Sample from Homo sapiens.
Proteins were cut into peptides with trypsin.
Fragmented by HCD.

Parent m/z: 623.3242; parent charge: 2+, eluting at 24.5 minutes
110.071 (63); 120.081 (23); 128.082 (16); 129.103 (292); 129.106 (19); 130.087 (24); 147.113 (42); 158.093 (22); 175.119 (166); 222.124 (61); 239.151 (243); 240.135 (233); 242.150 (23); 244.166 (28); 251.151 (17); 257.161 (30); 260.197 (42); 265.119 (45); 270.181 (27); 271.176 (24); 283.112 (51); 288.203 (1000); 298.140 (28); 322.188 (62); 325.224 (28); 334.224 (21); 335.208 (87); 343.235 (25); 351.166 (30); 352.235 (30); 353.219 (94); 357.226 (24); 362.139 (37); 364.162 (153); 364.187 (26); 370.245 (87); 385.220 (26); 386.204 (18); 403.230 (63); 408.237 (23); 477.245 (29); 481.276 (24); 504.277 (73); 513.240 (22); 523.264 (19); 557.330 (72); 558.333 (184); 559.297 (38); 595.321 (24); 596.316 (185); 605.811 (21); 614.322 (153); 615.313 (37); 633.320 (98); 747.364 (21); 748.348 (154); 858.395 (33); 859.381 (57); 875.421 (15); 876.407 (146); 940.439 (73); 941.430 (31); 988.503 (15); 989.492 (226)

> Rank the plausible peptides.
QKLQDETN(+0.98)LR
Match probability: 0.99

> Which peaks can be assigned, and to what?
y1-NH3 at 158.093 | y1 at 175.119 | b2-H2O at 239.151 | b2-NH3 at 240.135 | internal-LQ at 242.150 | b2 at 257.161 | y2-NH3 at 271.176 | y2 at 288.203 | b3-H2O at 352.235 | b3-NH3 at 353.219 | b3 at 370.245 | y3-H2O at 385.220 | y3-NH3 at 386.204 | y3 at 403.230 | b4-NH3 at 481.276 | y4 at 504.277 | y9^2+ at 559.297 | b5-H2O at 595.321 | p-H2O^2+ at 614.322 | y5-H2O at 615.313 | y5 at 633.320 | y6 at 748.348 | y7-H2O at 858.395 | y7-NH3 at 859.381 | y7 at 876.407 | b8-H2O at 940.439 | b8-NH3 at 941.430 | y8 at 989.492

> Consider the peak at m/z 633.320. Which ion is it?
The ion y5 accounts for m/z 633.320: the last 5 residues (ETNLR), charge 1+.